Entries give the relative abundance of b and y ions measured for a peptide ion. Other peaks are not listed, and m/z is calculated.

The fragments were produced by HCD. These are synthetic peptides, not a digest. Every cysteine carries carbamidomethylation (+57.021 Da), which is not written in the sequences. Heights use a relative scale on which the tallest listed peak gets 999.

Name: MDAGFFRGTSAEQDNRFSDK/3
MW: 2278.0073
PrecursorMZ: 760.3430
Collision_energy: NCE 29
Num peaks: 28
147.113 186 y1
247.075 373 b2
262.140 51 y2
318.112 119 b3
349.172 68 y3
383.696 373 y6^2
496.240 85 y4
505.239 169 y8^2
569.760 68 y9^2
605.278 17 y10^2
635.780 17 b12^2
648.794 34 y11^2
727.829 34 y13^2
766.384 136 y6
879.414 169 y15^2
881.411 152 y7
892.394 85 b16^2
952.948 220 y16^2
965.929 34 b17^2
981.459 474 y17^2
1009.470 271 y8
1016.977 796 y18^2
1066.958 677 b19^2
1074.491 999 y19^2
1138.512 102 y9
1141.510 85 b11
1270.552 119 b12
1513.638 85 b14

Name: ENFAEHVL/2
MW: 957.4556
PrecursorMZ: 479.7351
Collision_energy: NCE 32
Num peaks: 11
132.102 472 y1
231.170 162 y2
244.093 472 b2
358.192 135 y6^2
368.229 810 y3
391.161 40 b3
497.272 729 y4
568.309 999 y5
715.377 554 y6
728.300 67 b6
829.420 67 y7

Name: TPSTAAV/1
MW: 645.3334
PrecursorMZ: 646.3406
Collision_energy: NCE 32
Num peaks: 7
189.123 354 y2
199.108 870 b2
286.140 677 b3
387.187 725 b4
458.225 999 b5
529.262 838 b6
545.293 596 y6

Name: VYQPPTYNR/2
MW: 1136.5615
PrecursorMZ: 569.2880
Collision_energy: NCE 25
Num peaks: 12
263.139 220 b2
289.162 30 y2
325.666 110 y5^2
374.193 430 y6^2
391.198 260 b3
438.222 40 y7^2
452.225 20 y3
519.754 10 y8^2
553.273 20 y4
650.326 110 y5
747.378 999 y6
875.437 90 y7

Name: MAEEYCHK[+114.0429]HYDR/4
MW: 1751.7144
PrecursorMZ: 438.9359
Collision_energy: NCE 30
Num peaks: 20
175.119 340 y1
203.085 110 b2
227.108 30 y3^2
290.146 140 y2
295.638 90 y4^2
416.707 120 y5^2
431.524 100 y8^3
453.209 400 y3
474.539 50 y9^3
485.236 430 y6^2
517.553 80 y10^3
541.232 270 y11^3
565.251 529 y7^2
590.268 440 y4
646.783 689 y8^2
711.304 999 y9^2
775.826 470 y10^2
832.406 200 y5
969.465 120 y6
1129.496 70 y7

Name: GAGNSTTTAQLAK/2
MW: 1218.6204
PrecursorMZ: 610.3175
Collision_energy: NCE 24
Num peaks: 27
129.066 320 b2
147.113 260 y1
186.087 140 b3
218.150 420 y2
300.130 500 b4
331.234 320 y3
387.162 290 b5
417.240 10 y8^2
459.293 250 y4
460.756 40 y9^2
488.210 90 b6
517.777 110 y10^2
530.330 340 y5
546.288 260 y11^2
581.807 80 y12^2
589.258 30 b7
631.377 549 y6
690.305 20 b8
732.425 999 y7
761.342 40 b9
833.473 939 y8
889.401 50 b10
920.505 799 y9
1002.485 60 b11
1034.548 80 y10
1073.522 50 b12
1091.569 170 y11

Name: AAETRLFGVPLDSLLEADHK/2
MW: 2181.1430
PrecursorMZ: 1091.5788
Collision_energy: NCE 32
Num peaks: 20
147.113 135 y1
284.172 999 y2
399.199 168 y3
470.236 281 y4
529.273 90 b5
599.278 168 y5
642.357 67 b6
712.362 180 y6
789.425 112 b7
912.479 270 y8
945.515 819 b9
956.020 438 y17^2
1018.526 270 b19^2
1155.652 112 b11
1237.642 449 y11
1270.679 618 b12
1583.879 123 b15
1712.922 247 b16
1783.959 112 b17
1898.986 719 b18